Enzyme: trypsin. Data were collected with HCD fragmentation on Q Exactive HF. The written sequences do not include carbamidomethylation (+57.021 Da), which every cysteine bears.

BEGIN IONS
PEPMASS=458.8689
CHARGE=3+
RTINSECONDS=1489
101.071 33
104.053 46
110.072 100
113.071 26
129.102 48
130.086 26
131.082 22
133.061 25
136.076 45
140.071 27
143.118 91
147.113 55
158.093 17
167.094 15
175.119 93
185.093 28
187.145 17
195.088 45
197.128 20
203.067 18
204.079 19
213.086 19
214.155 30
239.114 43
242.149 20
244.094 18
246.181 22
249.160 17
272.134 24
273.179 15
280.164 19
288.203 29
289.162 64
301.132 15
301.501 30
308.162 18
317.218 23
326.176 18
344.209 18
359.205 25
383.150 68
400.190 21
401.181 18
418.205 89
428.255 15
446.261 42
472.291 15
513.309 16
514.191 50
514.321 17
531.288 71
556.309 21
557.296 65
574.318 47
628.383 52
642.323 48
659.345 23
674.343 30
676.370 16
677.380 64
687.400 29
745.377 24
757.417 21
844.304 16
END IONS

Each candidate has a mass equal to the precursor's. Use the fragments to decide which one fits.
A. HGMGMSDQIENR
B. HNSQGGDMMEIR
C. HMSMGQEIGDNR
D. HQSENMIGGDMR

The answer is A. Match counts for b and y ions: 9 for A, 2 for B, 3 for C and 1 for D.

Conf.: confident
Assignments:
175.12 y1 +R
289.16 y2 +N
418.21 y3 +E
531.29 y4 +I
659.35 y5 +Q
195.09 b2 +HG
383.15 b4 +MG
514.19 b5 +M
844.30 b8 +SDQ
158.09 y1-NH3
272.13 y2-NH3
400.19 y3-H2O
401.18 y3-NH3
642.32 y5-NH3
167.09 a2
101.07 Imm-Q
104.05 Imm-M
110.07 Imm-H